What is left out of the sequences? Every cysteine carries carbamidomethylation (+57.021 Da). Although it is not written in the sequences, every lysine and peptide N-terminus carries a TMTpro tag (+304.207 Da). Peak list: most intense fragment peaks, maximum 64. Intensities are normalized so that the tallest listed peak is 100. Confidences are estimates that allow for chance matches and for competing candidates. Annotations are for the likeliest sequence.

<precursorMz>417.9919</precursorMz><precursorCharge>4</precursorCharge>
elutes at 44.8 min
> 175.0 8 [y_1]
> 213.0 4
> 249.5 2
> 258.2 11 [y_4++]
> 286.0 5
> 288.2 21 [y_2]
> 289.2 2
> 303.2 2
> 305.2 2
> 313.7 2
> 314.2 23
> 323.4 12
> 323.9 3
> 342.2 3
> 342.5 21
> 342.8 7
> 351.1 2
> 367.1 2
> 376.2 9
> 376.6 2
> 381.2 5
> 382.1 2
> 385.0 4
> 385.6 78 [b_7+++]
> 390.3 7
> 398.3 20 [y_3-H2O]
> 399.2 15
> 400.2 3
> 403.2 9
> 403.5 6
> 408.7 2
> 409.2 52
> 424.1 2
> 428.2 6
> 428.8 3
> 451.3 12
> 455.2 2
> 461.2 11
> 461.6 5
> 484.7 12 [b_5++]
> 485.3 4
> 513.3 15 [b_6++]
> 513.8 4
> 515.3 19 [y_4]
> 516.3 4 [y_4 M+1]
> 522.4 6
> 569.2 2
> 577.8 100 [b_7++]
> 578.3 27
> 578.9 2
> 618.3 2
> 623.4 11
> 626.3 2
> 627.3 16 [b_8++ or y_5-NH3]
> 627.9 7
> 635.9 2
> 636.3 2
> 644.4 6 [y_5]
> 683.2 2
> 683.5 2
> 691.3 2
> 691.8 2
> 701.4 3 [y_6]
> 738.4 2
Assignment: HREQLGEVQLR, 99%
Cleavages seen: 5 of 10; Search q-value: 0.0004; Source protein: Glucose-6-phosphate isomerase (pgi, A0A291Q622); Taxon: Streptomyces formicae; Precursor neutral mass: 1667.938 Da

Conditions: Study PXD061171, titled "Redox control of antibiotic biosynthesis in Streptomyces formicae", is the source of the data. The biological source of the sample is Streptomyces formicae. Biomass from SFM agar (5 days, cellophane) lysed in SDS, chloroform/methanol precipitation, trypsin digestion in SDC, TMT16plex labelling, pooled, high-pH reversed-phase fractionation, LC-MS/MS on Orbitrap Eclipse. Conditions of this sample: material: whole-cell biomass; medium: SFM agar; time: 5 days growth. Digest: trypsin. How were the spectra acquired? On Orbitrap Eclipse, using CID. Fragment m/z values are accurate only to about 0.5.